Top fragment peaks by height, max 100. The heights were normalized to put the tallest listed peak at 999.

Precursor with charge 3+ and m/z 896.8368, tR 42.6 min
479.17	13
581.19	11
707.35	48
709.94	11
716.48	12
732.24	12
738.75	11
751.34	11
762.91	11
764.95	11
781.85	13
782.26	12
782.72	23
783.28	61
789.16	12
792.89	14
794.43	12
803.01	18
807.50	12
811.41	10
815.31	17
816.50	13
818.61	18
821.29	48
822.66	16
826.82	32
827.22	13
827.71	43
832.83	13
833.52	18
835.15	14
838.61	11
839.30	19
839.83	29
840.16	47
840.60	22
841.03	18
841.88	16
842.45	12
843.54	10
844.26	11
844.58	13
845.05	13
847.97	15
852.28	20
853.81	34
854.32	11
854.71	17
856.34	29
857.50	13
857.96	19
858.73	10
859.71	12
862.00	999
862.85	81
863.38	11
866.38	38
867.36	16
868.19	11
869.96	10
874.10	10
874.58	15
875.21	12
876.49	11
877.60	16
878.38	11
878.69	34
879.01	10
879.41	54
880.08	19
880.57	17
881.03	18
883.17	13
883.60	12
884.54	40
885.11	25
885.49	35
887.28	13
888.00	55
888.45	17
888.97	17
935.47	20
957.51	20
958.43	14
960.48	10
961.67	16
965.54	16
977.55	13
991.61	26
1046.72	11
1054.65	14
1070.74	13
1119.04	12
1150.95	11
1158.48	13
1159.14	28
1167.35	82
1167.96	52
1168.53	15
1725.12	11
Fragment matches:
y6	707.35
y23^3	821.29
y24^3	840.16
y16^2	862.00
y8	957.51
y8 isotope	958.43
b20^2	991.61
y22^2	1167.35
Top candidate: VAGKPKPTSVPVASGNQLHIGNYVVR
Certainty: fairly high, 85%
Next best: none found
PTMs: none; Bonds covered: 6 of 25; Protein's organism: Arabidopsis thaliana; Measured neutral mass: 2687.489 Da; Cleavage: one end was not made by the enzyme

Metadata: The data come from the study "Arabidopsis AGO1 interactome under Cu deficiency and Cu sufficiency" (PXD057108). The sample originates from Arabidopsis thaliana. Experimental condition: strain: Col-0; material: seedlings; time: 12 days growth; extract: Strep-Tactin affinity purification of TST-AGO1 complexes. The peptides result from digestion with trypsin. Mass spectrometer: Orbitrap Fusion. Fragmentation method: CID. Fragment tolerance: 0.5 m/z.